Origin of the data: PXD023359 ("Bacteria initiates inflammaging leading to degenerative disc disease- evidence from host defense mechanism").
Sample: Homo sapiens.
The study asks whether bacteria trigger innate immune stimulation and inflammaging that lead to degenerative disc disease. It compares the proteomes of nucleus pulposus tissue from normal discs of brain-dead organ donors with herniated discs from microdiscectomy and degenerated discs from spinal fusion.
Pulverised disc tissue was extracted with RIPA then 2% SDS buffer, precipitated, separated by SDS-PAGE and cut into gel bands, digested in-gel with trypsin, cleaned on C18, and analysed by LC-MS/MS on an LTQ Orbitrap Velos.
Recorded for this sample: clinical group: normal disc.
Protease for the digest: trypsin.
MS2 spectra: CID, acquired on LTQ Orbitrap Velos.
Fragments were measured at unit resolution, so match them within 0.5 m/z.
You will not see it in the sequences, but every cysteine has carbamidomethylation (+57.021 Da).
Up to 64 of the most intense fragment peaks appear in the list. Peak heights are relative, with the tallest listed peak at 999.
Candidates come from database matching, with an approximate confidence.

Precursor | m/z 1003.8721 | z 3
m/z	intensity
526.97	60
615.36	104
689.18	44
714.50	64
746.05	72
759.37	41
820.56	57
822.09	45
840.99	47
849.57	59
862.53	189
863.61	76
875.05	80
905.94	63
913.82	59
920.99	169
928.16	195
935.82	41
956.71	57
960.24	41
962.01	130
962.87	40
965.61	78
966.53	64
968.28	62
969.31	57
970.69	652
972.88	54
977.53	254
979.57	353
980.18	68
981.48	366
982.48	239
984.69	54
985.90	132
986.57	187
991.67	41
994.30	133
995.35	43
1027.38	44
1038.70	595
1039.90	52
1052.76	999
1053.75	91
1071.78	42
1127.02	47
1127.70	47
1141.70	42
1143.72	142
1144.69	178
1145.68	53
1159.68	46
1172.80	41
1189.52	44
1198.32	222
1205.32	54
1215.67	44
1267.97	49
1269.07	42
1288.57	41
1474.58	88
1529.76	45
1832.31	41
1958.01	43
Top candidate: unidentified